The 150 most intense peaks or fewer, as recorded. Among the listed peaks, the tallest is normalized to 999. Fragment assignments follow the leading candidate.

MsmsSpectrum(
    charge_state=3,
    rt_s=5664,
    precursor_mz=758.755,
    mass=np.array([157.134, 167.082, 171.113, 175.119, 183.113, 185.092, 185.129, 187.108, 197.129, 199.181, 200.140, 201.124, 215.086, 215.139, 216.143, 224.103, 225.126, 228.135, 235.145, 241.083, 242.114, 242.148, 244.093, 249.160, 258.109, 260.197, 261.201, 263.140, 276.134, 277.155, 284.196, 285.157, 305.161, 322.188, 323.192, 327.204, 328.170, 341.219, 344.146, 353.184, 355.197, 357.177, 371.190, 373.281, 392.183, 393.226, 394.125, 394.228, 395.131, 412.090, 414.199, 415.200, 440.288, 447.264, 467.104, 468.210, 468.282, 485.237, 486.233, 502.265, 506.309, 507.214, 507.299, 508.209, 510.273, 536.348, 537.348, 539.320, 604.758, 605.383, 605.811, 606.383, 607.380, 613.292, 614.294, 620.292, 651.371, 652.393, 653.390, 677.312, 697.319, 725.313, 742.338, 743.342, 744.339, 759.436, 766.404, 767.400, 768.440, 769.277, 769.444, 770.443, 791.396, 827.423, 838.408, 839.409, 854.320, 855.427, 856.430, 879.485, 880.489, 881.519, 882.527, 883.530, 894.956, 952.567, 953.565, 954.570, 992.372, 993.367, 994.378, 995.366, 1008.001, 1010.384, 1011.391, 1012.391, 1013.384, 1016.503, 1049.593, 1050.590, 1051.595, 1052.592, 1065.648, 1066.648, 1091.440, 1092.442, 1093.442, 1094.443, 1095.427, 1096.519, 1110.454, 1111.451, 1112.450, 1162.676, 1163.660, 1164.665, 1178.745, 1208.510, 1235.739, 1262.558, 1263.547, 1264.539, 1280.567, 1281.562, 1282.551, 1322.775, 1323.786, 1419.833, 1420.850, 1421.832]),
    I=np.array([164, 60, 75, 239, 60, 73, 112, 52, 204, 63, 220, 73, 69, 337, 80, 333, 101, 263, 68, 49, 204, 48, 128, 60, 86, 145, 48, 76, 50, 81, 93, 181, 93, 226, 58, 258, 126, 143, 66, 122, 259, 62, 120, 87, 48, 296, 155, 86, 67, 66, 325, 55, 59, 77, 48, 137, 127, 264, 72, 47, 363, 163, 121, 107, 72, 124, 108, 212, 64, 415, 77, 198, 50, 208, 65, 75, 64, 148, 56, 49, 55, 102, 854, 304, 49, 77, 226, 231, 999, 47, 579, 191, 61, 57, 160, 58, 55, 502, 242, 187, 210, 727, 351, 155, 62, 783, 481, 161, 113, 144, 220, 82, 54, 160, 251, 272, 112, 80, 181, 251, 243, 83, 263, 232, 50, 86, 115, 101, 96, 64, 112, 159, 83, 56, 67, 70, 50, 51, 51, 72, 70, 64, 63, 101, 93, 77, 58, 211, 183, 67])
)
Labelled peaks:
y1 +R 175.119
y2 +F 322.188
y3 +A 393.226
y4 +L 506.309
y5 +V 605.383
y6 +Y 768.440
y7 +L 881.519
y8 +A 952.567
y9 +L 1065.648
y10 +L 1178.745
y11 +G 1235.739
y12 +S 1322.775
y13 +P 1419.833
b1 +[Carbamidomethyl]-L 171.113
b2 +N 285.157
b3 +E 414.199
b4 +A 485.237
b5 +Q 613.292
b6 +E 742.338
b7 +I 855.427
b10 +PSG 1096.519
y2-NH3 305.161
b4-NH3 468.210
b6-NH3 725.313
b7-NH3 838.408
a7 827.423
internal LA-CO 157.134
internal PS-H2O 167.082
internal PS 185.092
internal LA 185.129
internal PSG-H2O 224.103
internal YV-CO 235.145
internal PSG 242.114
internal NE 244.093
internal LY-CO 249.160
internal QE 258.109
internal YV 263.140
internal LY 277.155
internal GLL 284.196
internal QEI-H2O 353.184
internal IPSG 355.197
internal QEI 371.190
internal ALYV 447.264
internal PSGLL 468.282
internal PSGLLA 539.320
y2 iso1 323.192
y3 iso1 394.228
b3 iso1 415.200
y5 iso1 606.383
b5 iso1 614.294
b6 iso1 743.342
b6 iso2 744.339
y6 iso1 769.444
y6 iso2 770.443
b7-NH3 iso1 839.409
b7 iso1 856.430
y7 iso1 882.527
y7 iso2 883.530
y8 iso1 953.565
y8 iso2 954.570
y9 iso1 1066.648
y12 iso1 1323.786
Proposed peptide: [Carbamidomethyl]-LNEAQEIPSGLLALYVLAFR - very likely
Mods: carbamidomethylation on the N-terminus; Molecular formula: C105H168N26O30; Explained intensity: 58%; Protein: Transcobalamin 1 (TCN1, A0A0B4UD87); Residues: 79-98

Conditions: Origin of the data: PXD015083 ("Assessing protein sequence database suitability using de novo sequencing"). Sample details: organism: Leucoraja erinacea (little skate); material: ampullae of Lorenzini hydrogel; extract: tryptic digest, MCX solid phase extraction. Protein digestion was performed with trypsin. Spectra were acquired by HCD fragmentation.